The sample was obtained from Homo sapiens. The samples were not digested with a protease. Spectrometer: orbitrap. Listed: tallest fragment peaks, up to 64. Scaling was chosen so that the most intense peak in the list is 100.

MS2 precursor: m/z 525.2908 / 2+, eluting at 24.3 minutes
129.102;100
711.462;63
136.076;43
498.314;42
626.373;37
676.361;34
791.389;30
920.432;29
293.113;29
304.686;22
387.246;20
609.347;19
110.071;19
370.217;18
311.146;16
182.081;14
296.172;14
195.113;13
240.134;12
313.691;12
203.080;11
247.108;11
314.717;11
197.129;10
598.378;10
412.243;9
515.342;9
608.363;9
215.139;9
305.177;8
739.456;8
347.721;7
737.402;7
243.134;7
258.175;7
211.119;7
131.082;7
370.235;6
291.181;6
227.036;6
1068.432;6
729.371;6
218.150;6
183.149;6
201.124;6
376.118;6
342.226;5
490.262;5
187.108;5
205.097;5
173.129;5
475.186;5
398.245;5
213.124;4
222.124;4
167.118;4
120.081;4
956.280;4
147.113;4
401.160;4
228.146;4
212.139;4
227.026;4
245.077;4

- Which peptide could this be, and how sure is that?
  ARAAKQLEY
Confidence: confident
Close rivals: -

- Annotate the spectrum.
  y1 = 182.081; b2 = 228.146; b4 = 370.217; b5 = 498.314; b6 = 626.373; b6²⁺ = 313.691; b7 = 739.456; b7²⁺ = 370.235; y2-H2O = 293.113; b2-NH3 = 211.119; b6-H2O = 608.363; b6-NH3 = 609.347; b6-H2O²⁺ = 304.686; b6-NH3²⁺ = 305.177; a4 = 342.226; a6 = 598.378; a7 = 711.462; Imm-Y = 136.076

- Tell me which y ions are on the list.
  y1.

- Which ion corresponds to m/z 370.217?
  You are looking at b4 at m/z 370.217, which corresponds to the first 4 residues (ARAA), charge 1+.

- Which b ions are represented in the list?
  b2, b4, b5, b6 and b7.